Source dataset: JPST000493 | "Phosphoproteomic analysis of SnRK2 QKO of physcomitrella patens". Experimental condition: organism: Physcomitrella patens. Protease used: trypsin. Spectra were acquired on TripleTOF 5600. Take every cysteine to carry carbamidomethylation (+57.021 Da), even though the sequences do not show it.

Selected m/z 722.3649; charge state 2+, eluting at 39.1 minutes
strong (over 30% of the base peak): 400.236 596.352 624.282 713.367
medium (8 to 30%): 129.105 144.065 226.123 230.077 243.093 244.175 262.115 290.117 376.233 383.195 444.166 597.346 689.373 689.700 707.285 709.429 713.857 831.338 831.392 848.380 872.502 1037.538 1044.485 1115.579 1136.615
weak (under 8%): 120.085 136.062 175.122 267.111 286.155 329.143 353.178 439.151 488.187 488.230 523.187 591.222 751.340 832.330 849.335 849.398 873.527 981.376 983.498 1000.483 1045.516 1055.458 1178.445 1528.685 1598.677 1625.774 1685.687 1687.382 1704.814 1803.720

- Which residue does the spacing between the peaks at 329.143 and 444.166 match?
  Gap: 115.023 | Match: aspartate (D) | Residue mass: 115.027

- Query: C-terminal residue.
  Arginine [R].

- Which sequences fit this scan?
  DNVDQYIPVPQR
Est. probability: 99%

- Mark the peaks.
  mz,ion
175.12,y1+
230.08,b2+
286.16,y2-NH3+
329.14,b3+
400.24,y3+
444.17,b4+
596.35,y5+
709.43,y6+
713.37,prec-H2O++
713.86,prec-NH3++
831.34,b7-NH3+
848.38,b7+
872.50,y7+
1044.49,b9+
1115.58,y9+

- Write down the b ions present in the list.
  b2, b3, b4, b7 and b9.

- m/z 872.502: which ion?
  The peak at m/z 872.502 is assigned to y7+, which represents the last 7 residues (YIPVPQR), charge 1+.

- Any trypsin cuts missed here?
  No site was missed.

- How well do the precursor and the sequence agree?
  m/z calculated: 722.3650. Resulting error: -0.1 ppm.